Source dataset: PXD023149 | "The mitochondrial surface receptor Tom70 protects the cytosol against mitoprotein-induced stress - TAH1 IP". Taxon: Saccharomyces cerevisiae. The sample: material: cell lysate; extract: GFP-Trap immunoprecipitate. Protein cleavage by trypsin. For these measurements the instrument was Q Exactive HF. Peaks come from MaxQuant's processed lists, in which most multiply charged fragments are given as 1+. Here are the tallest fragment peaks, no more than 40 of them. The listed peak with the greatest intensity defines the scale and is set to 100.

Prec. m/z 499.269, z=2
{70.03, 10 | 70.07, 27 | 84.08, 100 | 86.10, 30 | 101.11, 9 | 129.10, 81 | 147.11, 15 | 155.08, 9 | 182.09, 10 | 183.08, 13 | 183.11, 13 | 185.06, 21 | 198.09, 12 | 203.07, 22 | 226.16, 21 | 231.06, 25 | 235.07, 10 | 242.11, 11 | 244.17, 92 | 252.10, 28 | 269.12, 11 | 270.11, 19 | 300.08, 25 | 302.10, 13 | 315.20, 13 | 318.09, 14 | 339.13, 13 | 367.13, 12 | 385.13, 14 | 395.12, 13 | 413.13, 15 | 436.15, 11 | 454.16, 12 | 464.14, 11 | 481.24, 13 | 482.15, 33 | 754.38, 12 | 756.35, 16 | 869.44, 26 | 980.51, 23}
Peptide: KLN[Ammonia-loss]ESQAPK
Estimated probability: 0.40
Runners-up: KLNESQ[Ammonia-loss]APK [0.30]
The fragments leave the site open.
Peak annotations, assuming the first:
{70.03, 10 ? | 70.07, 27 immonium P | 84.08, 100 immonium K-NH3 | 86.10, 30 immonium L/I | 101.11, 9 a1 | 129.10, 81 y1-H2O | 147.11, 15 y1 | 155.08, 9 ? | 182.09, 10 ? | 183.08, 13 ? | 183.11, 13 ? | 185.06, 21 ? | 198.09, 12 ? | 203.07, 22 ? | 226.16, 21 y2-H2O | 231.06, 25 ? | 235.07, 10 ? | 242.11, 11 ? | 244.17, 92 y2 | 252.10, 28 ? | 269.12, 11 ? | 270.11, 19 ? | 300.08, 25 ? | 302.10, 13 ? | 315.20, 13 y3 | 318.09, 14 ? | 339.13, 13 ? | 367.13, 12 ? | 385.13, 14 ? | 395.12, 13 ? | 413.13, 15 ? | 436.15, 11 ? | 454.16, 12 ? | 464.14, 11 ? | 481.24, 13 ? | 482.15, 33 ? | 754.38, 12 b7 | 756.35, 16 y7 | 869.44, 26 y8 | 980.51, 23 ?}